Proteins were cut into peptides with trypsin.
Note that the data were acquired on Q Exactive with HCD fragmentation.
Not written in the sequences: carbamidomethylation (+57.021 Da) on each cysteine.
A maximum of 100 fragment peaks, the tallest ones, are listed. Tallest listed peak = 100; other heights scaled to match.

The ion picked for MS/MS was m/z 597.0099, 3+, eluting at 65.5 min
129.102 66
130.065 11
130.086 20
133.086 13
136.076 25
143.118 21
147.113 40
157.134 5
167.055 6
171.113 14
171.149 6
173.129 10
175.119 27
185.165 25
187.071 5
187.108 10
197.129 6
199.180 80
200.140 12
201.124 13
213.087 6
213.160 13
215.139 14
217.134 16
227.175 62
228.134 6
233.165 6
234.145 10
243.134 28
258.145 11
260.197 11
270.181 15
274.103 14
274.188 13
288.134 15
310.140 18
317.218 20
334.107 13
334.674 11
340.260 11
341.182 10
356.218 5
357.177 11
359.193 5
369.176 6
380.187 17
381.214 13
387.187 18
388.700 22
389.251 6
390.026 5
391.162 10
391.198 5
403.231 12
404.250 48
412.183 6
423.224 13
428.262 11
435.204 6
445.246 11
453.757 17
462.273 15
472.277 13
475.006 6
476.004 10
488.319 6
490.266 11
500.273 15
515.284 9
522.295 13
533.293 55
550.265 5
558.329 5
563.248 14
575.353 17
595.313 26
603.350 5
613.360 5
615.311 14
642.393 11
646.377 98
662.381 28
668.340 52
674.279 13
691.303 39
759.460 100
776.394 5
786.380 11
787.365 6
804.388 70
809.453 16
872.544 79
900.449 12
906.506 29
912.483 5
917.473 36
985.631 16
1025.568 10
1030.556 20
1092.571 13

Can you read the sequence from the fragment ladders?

The 3+ precursor ion, m/z 597.0099, has neutral mass 1788.008 Da.

y ladder as read from the C-terminus, with water plus a proton (19.018) as the base:
y1 147.113: +128.095 = K
y2 260.197: +113.084 = L/I
y3 317.218: +57.021 = G
y4 404.250: +87.032 = S
y5 533.293: +129.043 = E
y6 646.377: +113.084 = L/I
y7 759.460: +113.083 = L/I
y8 872.544: +113.084 = L/I
y9 985.631: +113.087 = L/I
Beyond the last y ion, up to the whole peptide (MH+): 803.38 = residues left unassigned

We read the b series from the N-terminus, starting from a proton (1.007):
b 563.248: +562.241 = residues left unassigned
b 691.303: +128.055 = Q
b 804.388: +113.085 = L/I
b 917.473: +113.085 = L/I
b 1030.556: +113.083 = L/I

So far the sequence reads <562.241>QLLLLLESGLK, with masses in place of the unread parts. Leu and Ile weigh the same, so both are written L.

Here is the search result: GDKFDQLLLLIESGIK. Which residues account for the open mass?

- GDKFD: calculated 562.239, observed 562.241
Peptide mass: 1788.003 Da (calculated).

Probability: 99%
Peak labels:
* 129.102 = y1-H2O
* 130.086 = y1-NH3
* 147.113 = y1
* 258.145 = y5-H2O(2+)
* 260.197 = y2
* 274.103 = int(ESG)
* 317.218 = y3
* 340.260 = int(LLL)
* 356.218 = int(LIE)
* 357.177 = int(DQL)
* 387.187 = int(IESG)
* 391.162 = int(FDQ)
* 391.198 = int(DKF)
* 404.250 = y4
* 428.262 = y8-NH3(2+)
* 515.284 = y5-H2O
* 533.293 = y5
* 563.248 = b5
* 646.377 = y6
* 674.279 = b6-NH3
* 691.303 = b6
* 759.460 = y7
* 776.394 = a7
* 786.380 = b7-H2O
* 787.365 = b7-NH3
* 804.388 = b7
* 872.544 = y8
* 900.449 = b8-NH3
* 917.473 = b8
* 985.631 = y9
* 1030.556 = b9